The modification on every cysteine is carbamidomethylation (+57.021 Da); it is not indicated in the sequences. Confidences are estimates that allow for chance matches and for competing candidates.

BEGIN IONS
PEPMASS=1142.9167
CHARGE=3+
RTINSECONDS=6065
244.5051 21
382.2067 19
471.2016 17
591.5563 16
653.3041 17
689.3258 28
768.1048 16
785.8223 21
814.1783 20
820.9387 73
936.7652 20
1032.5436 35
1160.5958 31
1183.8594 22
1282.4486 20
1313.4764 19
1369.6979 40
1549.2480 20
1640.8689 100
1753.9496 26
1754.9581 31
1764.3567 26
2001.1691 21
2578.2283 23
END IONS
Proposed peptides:
1. SLIGCGTPQGETSANTVLPNGLVQGHAYTVTGVK [0.60]
Neutral mass: 3425.728 Da
Explained peaks: {"1032.5436": "y10", "1160.5958": "y11", "1640.8689": "y16", "820.9387": "y16++", "1753.9496": "y17", "1369.6979": "y27++", "689.3258": "b7", "382.2067": "int(LPNG)", "1754.9581": "y17 isotope"}

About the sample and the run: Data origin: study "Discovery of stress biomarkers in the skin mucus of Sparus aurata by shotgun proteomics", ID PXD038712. Organism: Sparus aurata. Experimental condition: material: skin mucus; treatment: hypoxia. Digest: trypsin. The instrument was Q Exactive.